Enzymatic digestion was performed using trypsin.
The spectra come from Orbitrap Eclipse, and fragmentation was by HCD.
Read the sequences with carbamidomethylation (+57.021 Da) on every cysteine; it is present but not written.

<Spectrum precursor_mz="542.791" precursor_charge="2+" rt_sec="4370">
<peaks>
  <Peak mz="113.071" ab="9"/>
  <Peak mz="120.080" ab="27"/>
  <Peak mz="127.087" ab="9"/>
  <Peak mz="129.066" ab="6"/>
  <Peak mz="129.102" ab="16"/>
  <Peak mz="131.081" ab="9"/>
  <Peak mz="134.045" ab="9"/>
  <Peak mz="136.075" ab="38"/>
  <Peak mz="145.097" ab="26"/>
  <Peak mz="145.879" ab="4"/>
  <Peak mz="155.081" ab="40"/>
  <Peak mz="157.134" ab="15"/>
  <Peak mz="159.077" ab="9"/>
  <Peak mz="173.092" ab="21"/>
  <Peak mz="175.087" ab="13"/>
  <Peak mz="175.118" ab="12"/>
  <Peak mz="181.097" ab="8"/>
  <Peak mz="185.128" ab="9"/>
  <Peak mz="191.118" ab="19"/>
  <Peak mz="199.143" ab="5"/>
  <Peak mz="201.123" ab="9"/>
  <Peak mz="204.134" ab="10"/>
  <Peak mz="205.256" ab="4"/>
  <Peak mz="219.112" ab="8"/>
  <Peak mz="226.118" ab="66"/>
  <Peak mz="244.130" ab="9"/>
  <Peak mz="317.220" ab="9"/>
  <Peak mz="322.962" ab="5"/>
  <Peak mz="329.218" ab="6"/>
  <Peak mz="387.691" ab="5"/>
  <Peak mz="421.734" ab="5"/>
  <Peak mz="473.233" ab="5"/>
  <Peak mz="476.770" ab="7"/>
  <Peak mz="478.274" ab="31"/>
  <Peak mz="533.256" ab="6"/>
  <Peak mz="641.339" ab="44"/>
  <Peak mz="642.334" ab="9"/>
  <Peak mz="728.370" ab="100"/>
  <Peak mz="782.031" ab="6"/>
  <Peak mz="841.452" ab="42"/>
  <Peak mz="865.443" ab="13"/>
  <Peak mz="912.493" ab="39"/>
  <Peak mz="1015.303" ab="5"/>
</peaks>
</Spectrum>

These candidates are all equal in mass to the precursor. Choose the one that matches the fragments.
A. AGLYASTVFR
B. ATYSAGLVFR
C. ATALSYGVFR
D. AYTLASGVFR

C: ATALSYGVFR.

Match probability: 99%
Peak labels: imm(F) = 120.080; imm(Y) = 136.075; a2 = 145.097; b2-18 = 155.081; int AL-28 = 157.134; b2 = 173.092; y1 = 175.118; int AL = 185.128; int LS = 201.123; b3-18 = 226.118; b3 = 244.130; y4 = 478.274; y5 = 641.339; y6 = 728.370; y7 = 841.452; y8 = 912.493